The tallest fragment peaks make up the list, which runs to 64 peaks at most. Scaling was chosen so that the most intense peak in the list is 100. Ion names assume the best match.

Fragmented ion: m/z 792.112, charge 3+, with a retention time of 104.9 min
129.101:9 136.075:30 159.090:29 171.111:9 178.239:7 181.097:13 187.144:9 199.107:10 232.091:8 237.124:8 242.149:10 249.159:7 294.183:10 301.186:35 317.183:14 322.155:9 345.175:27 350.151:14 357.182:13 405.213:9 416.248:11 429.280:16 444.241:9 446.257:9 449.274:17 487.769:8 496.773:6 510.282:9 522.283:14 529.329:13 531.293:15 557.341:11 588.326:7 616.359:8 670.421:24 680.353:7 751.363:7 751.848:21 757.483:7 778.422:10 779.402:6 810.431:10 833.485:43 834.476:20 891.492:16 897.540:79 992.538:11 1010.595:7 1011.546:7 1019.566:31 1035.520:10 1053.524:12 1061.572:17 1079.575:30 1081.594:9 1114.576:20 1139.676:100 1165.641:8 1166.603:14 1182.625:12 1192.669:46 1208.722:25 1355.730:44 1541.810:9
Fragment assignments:
529.329 → y(5)
616.359 → y(6)
897.540 → y(9)
449.274 → y(9)^2+
1208.722 → y(12)
357.182 → b(4)
1053.524 → b(11)
1166.603 → b(12)
129.101 → y(1)-H2O
301.186 → y(3)-H2O
1035.520 → b(11)-H2O
Best match: SAPTPLAEASQIPTIPALSPLTAK [fairly confident]
PTMs: none | Calculated mass: 2373.3155 Da | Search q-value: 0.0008 | Precursor neutral mass: 2373.314 Da | Order taken from the database: S1-T4, P5-Q11, P13-I15, P16-L18, P20-K24

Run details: Digestion protease: trypsin. Fragmentation by HCD.